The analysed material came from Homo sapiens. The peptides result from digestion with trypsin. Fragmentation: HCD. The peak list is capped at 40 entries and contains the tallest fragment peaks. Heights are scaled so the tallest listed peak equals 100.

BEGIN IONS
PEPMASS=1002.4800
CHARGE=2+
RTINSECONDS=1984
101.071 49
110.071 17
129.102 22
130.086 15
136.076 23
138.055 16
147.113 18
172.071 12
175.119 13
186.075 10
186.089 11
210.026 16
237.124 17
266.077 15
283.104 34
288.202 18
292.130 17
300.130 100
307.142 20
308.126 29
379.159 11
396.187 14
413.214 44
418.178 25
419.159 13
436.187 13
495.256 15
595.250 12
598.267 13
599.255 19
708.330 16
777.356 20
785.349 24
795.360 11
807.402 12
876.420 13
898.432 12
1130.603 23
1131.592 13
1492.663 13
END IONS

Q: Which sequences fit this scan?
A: NGQLVVDNHEISVYQ(deam)C(cam)K
Match confidence: 0.99

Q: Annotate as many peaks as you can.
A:
ion	m/z
immonium Q	101.071
immonium H	110.071
y1-H2O	129.102
y1-NH3	130.086
immonium Y	136.076
y1	147.113
b2	172.071
int GQ	186.089
b3-NH3	283.104
b3	300.130
y2	307.142
b4-NH3	396.187
b4	413.214
y3-H2O	418.178
y3-NH3	419.159
y3	436.187
b5-NH3	495.256
y4	599.255
y6	785.349
y7	898.432
y12	1492.663

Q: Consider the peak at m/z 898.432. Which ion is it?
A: The peak at m/z 898.432 is assigned to y7, which represents the last 7 residues (ISVYQCK), charge 1+.

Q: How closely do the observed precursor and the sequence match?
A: Calculation gives m/z 1002.4782, hence an error of +1.8 ppm.

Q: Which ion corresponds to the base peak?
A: That's b3 at m/z 300.130, in other words the first 3 residues (NGQ), charge 1+.